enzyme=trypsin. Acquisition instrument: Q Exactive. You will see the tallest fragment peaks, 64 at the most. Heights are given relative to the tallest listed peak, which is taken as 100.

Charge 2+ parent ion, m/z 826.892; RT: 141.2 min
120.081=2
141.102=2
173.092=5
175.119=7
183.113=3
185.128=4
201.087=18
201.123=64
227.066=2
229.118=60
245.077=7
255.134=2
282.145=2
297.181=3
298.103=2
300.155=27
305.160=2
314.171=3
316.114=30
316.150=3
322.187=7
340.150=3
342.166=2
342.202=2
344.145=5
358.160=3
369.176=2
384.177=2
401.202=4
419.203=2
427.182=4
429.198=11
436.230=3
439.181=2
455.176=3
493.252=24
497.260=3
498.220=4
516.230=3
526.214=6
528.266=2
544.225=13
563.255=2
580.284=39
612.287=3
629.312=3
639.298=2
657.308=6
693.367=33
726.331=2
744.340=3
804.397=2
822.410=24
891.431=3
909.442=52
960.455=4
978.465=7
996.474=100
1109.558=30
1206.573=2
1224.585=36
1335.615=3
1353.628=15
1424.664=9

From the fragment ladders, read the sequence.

The precursor ion (m/z 826.892, charge 2+) has a neutral mass of 1651.769 Da.

y series, reading in from the C-terminus, initial value water plus a proton (19.018):
y1 175.119: +156.101 = R
y2 322.187: +147.068 = F
y3 436.230: +114.043 = N
y4 493.252: +57.022 = G
y5 580.284: +87.032 = S
y6 693.367: +113.083 = L/I
y7 822.410: +129.043 = E
y8 909.442: +87.032 = S
y9 996.474: +87.032 = S
y10 1109.558: +113.084 = L/I
y11 1224.585: +115.027 = D
y12 1353.628: +129.043 = E
y13 1424.664: +71.036 = A
Last y -> MH+ (whole peptide): 228.11 = tentatively D + L/I, or E + V, or M + P, order unknown

Beginning at a proton (1.007), read the b ions from the N-terminus:
b2 229.118: +228.111 = tentatively D + L/I, or E + V, or M + P, order unknown
b3 300.155: +71.037 = A
b4 429.198: +129.043 = E
b5 544.225: +115.027 = D
b6 657.308: +113.083 = L/I
b7 744.340: +87.032 = S

Result: <gap 228.111>AEDLSSELSGNFR, incomplete where a mass is shown. Read L as L or I.

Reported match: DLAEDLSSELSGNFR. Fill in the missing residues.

DL accounts for the 228.111 gap (calc. 228.111).
Peptide mass: 1651.769 Da (calculated).

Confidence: 0.99
Interpreted peaks:
  120.081 F immonium
  173.092 internal AE-CO
  175.119 y1
  185.128 internal LA
  201.087 internal AE
  201.123 a2
  227.066 internal ED-H2O
  229.118 b2
  245.077 internal ED
  282.145 b3-H2O
  298.103 internal AED-H2O
  300.155 b3
  305.160 y2-NH3
  314.171 internal LAE
  316.114 internal AED
  316.150 internal DLS
  322.187 y2
  340.150 internal EDL-H2O
  358.160 internal EDL
  401.202 a4
  419.203 y3-NH3
  429.198 b4
  436.230 y3
  493.252 y4
  516.230 a5
  526.214 b5-H2O
  544.225 b5
  563.255 y5-NH3
  580.284 y5
  629.312 a6
  639.298 b6-H2O
  657.308 b6
  693.367 y6
  726.331 b7-H2O
  744.340 b7
  804.397 y7-H2O
  822.410 y7
  891.431 y8-H2O
  909.442 y8
  978.465 y9-H2O
  996.474 y9
  1109.558 y10
  1206.573 y11-H2O
  1224.585 y11
  1335.615 y12-H2O
  1353.628 y12
  1424.664 y13